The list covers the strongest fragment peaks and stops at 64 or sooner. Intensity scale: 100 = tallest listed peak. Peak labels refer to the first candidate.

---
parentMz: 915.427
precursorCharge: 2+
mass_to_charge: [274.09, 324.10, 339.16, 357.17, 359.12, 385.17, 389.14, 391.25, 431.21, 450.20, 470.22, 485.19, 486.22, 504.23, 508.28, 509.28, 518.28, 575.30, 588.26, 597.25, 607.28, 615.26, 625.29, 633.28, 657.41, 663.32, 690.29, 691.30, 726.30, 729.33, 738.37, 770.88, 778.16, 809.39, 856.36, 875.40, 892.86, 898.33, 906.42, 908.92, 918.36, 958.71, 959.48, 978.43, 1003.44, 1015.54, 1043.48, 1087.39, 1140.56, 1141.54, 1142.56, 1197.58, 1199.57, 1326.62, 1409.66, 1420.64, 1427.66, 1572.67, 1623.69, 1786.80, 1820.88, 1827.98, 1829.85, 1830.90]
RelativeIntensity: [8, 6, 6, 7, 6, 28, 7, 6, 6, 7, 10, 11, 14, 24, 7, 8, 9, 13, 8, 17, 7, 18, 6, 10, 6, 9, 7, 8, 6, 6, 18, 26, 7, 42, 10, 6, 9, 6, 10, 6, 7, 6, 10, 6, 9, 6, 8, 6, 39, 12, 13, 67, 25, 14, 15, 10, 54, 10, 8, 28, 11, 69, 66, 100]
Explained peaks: y4 518.28, y5 +G 575.30, y6 +Y 738.37, y7 +A 809.39, y9 +SF 1043.48, y10 +P 1140.56, y11 +G 1197.58, y12 +Q(+0.98) 1326.62, y13 +T 1427.66, y14^2+ +I 770.88, b5 504.23, b6 +Q(+0.98) 633.28, b7 +G 690.29, y8-NH3^2+ 470.22, y13-H2O 1409.66, b4-H2O 385.17, b5-H2O 486.22, b6-H2O 615.26, b9-H2O 856.36, b10-H2O 1003.44, precursor-H2O^2+ 906.42, precursor 1829.85, internal SITQ(+0.98) 431.21
Call: DSSITQ(+0.98)GPSFAYGELEK
Assignment confidence: 99%
Not ruled out: n/a
PTMs: deamidation on Q6 | Chemical formula: C80H120N18O31 | Calculated mass: 1828.8367 Da | Share of listed intensity explained: 50% | Bond coverage: 10 of 16 | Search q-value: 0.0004 | Source protein: Myosin-11 (Myh11, A0A338P6K2) | Protein's organism: Mus musculus

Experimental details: This one is from Mus musculus. The study asks how loss of the transmembrane protein TMEM232 causes immotile, malformed sperm and male infertility in mice. Sperm from caudal epididymides of three Tmem232 knockout and three wild-type adult mice were compared by TMT-labelled quantitative proteomics. The sample: material: sperm from caudal epididymis; time: 8 weeks old; multiplexed genotypes: Tmem232 knockout and wild type. Proteins were proteolysed with trypsin. These spectra were measured on timsTOF Pro. Peaks come from MaxQuant's processed lists, in which most multiply charged fragments are given as 1+.